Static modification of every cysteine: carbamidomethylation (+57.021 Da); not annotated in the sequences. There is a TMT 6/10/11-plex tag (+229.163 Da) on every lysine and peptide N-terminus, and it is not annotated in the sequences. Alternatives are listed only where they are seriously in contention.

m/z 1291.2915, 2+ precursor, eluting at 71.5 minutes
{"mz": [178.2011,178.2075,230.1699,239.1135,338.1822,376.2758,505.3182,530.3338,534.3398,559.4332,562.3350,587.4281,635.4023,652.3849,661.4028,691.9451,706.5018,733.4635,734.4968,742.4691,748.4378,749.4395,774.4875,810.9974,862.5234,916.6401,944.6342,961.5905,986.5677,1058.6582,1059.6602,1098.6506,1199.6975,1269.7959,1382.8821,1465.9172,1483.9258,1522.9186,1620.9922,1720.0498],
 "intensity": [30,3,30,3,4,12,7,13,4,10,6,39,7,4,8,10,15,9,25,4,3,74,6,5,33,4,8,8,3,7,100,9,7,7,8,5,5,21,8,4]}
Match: KFPLDPLITHVLPFEK
P(correct): 0.99
Theoretical neutral mass: 2580.5652 Da; Precursor error: +1.3 ppm; Share of listed intensity explained: 86%; Backbone bonds with an ion: 13 of 15; Precursor neutral mass: 2580.568 Da
Annotated peaks:
  230.1699 cleaved tag
  239.1135 internal-TH
  338.1822 internal-THV
  376.2758 y1
  505.3182 y2
  559.4332 a1
  562.3350 internal-PLITH
  587.4281 b1
  652.3849 y3
  661.4028 internal-PLITHV
  691.9451 b8²⁺
  706.5018 a2
  733.4635 b9-H2O²⁺
  734.4968 b2
  742.4691 b9²⁺
  749.4395 y4
  810.9974 b10²⁺
  862.5234 y5
  916.6401 a4
  944.6342 b4
  961.5905 y6
  1059.6602 b5
  1098.6506 y7
  1199.6975 y8
  1269.7959 b7
  1382.8821 b8
  1465.9172 b9-H2O
  1483.9258 b9
  1522.9186 y11
  1620.9922 b10
  1720.0498 b11

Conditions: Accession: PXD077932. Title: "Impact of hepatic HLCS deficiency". Species: Mus musculus. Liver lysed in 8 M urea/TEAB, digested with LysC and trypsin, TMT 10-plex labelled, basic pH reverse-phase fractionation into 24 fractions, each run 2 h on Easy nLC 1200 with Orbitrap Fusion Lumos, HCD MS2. Recorded for this sample: run type: fraction series; material: liver; genotype: Hlcs floxed; time: 24 h fasted; tmt mix: eGFP-injected control and iCre-injected Hlcs liver knockout; fraction: 12. Enzyme: trypsin. Instrument: Orbitrap Fusion Lumos, HCD.